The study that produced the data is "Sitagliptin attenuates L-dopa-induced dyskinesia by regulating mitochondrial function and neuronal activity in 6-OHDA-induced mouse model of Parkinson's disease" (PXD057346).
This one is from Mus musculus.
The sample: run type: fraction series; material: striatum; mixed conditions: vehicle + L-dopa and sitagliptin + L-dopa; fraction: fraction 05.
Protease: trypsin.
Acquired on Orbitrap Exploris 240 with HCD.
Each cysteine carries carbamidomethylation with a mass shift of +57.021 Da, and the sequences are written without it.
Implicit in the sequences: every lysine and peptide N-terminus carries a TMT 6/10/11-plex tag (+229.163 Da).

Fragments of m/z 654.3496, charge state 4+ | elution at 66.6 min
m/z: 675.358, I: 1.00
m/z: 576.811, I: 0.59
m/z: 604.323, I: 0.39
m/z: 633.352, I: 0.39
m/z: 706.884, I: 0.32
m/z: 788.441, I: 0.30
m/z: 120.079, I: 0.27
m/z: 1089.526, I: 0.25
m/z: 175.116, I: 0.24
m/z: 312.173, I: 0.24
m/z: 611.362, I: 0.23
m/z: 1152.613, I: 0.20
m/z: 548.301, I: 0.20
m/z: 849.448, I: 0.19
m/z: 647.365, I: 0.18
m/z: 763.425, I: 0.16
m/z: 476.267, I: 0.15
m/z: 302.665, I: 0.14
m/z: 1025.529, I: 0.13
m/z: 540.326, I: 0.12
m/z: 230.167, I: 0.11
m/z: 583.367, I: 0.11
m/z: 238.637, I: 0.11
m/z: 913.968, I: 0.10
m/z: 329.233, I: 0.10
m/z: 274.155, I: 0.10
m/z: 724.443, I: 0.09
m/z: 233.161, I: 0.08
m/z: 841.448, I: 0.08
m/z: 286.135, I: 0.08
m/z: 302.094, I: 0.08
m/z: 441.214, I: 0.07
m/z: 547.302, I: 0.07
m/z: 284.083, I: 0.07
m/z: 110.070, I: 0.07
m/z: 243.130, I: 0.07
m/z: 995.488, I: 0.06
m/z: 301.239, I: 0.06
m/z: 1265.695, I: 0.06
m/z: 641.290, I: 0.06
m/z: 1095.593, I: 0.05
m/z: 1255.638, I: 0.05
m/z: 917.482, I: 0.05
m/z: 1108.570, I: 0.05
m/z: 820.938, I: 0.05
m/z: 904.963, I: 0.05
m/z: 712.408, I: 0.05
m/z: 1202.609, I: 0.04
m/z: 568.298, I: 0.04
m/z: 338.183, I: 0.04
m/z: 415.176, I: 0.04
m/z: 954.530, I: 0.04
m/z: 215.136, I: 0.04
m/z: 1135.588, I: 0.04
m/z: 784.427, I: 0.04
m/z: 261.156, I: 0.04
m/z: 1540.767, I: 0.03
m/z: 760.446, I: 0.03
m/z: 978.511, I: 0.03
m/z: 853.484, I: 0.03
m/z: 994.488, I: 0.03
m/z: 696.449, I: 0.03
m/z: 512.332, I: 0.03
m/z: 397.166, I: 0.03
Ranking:
  VM(+15.99)AGALEGDLFIGPKAEEHR	possible, 50%
  VM(+15.99)AGALEGDIFIGPKAEEHR	possible, 50%
The sequence fits with Ile and with Leu.
Neutral mass: 2613.369 Da
Fragment assignments for the first candidate: 175.116 = y_1, 312.173 = y_2, 441.214 = y_3, 641.290 = y_5, 1095.593 = y_7, 548.301 = y_7²⁺, 1152.613 = y_8, 576.811 = y_8²⁺, 1265.695 = y_9, 633.352 = y_9²⁺, 706.884 = y_10²⁺, 763.425 = y_11²⁺, 820.938 = y_12²⁺, 849.448 = y_13²⁺, 913.968 = y_14²⁺, 329.233 = b_1, 476.267 = b_2, 547.302 = b_3, 604.323 = b_4, 675.358 = b_5, 788.441 = b_6, 917.482 = b_7, 1089.526 = b_9, 1202.609 = b_10, 1135.588 = y_8-NH3, 568.298 = y_8-NH3²⁺, 904.963 = y_14-H2O²⁺, 1025.529 = y_17-H2O²⁺, 540.326 = b_4-CH4SO, 611.362 = b_5-CH4SO, 724.443 = b_6-CH4SO, 853.484 = b_7-CH4SO, 301.239 = a_1, 647.365 = a_5, 760.446 = a_6, 215.136 = internal-LE-CO, 233.161 = internal-LF-CO, 243.130 = internal-LE, 261.156 = internal-LF, 284.083 = internal-EGD-H2O, 286.135 = internal-GDL, 302.094 = internal-EGD, 415.176 = internal-LEGD, 512.332 = internal-GPK, 583.367 = internal-GPKA, 784.427 = internal-PKAEE, 110.070 = immonium H, 120.079 = immonium F, 230.167 = cleaved tag